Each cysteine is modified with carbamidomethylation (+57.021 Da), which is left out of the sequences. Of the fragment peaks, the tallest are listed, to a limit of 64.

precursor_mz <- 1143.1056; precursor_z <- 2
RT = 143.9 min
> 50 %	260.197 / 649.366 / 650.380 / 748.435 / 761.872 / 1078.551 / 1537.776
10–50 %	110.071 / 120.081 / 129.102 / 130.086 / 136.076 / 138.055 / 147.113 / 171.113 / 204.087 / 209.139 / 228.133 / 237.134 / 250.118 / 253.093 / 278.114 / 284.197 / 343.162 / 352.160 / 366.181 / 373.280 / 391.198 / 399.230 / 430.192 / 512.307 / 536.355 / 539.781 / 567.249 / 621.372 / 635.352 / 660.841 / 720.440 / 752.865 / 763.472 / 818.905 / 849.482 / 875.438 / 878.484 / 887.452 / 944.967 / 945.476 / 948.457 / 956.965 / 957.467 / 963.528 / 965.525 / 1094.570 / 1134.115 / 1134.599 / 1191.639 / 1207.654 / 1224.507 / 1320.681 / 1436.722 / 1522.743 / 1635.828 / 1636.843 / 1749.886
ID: IGLLDHVTNDIESDINYLLK
Confidence in the match: almost certain, 99%
Molecular formula: C102H165N25O34
Calculated mass: 2284.1951 Da
Mass error: +0.7 ppm
Share of listed intensity explained: 90%
Bonds covered: 18 of 19
Taxon: Mus musculus
Measured neutral mass: 2284.197 Da
Residues whose order the peaks leave open: I1-G2
Fragment assignments:
748.44  b7
649.37  b6
1537.78  y13
761.87  b14 2+
260.20  y2
650.38  y5
1078.55  b10
147.11  y1
957.47  b17 2+ 13C
136.08  imm(Y)
373.28  y3
1134.60  precursor-NH3 2+
720.44  a7
129.10  y1-H2O
1191.64  b11
1636.84  y14
763.47  y6
621.37  a6
284.20  b3
956.97  b17 2+
1522.74  b14
1320.68  b12
887.45  y15 2+
965.53  y8
1207.65  y10
391.20  INY internal
110.07  imm(H)
1094.57  y9
130.09  y1-NH3
849.48  b8
752.87  b14-H2O 2+
1436.72  y12
237.13  HV internal
253.09  DH internal
963.53  b9
875.44  b16 2+
660.84  b12 2+
945.48  y16 2+ 13C
948.46  b17-NH3 2+
209.14  HV-CO internal
278.11  NY internal
171.11  b2
352.16  DHV internal
228.13  IN internal
512.31  b5
1749.89  b16
1635.83  b15
944.97  y16 2+
250.12  NY-CO internal
430.19  VTND internal
343.16  NDI internal
539.78  b10 2+
878.48  y7

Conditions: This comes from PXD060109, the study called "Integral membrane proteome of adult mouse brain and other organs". organism=Mus musculus. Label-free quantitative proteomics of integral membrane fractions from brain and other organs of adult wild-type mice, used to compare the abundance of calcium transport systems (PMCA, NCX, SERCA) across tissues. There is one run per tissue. Conditions of this sample: genotype: wild type; material: intestine; extract: integral membrane fraction (carbonate-extracted); time: adult. The sample was digested using trypsin.